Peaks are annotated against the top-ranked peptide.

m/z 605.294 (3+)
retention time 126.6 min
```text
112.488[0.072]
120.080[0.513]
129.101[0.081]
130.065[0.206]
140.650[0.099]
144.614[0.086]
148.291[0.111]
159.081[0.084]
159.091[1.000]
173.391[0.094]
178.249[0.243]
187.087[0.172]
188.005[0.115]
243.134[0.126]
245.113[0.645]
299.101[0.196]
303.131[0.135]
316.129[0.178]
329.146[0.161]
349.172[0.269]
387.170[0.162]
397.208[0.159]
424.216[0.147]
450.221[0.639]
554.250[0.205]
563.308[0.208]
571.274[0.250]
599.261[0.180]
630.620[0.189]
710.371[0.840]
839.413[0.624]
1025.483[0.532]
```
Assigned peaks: y_3 349.17 | y_4 450.22 | y_5 563.31 | y_6 710.37 | y_7 839.41 | y_8 1025.48 | b_3 329.15 | b_5 571.27 | y_1-H2O 129.10 | y_2-NH3 245.11 | b_4-H2O 424.22 | b_5-NH3 554.25 | internal-IE 243.13 | internal-WE 316.13 | Imm-F 120.08 | Imm-W 159.09
Proposed peptides: {"QEAIEFAWEFLTSDK": "99%"}
Molecular formula: C84H120N18O27
Cleavages seen: 8 of 14
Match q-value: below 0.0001
From protein: Alanine--tRNA ligase (alaS, P67010)
Organism: Staphylococcus aureus
Precursor neutral mass: 1812.860 Da
Stretches of unproven order: Q1-A3, I4-E5, F6-A7, S13-K15

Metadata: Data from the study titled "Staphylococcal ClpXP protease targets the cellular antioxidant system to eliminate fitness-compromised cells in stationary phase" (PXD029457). Sample organism: Staphylococcus aureus. Proteins were digested with trypsin. Instrument = Orbitrap Fusion Lumos.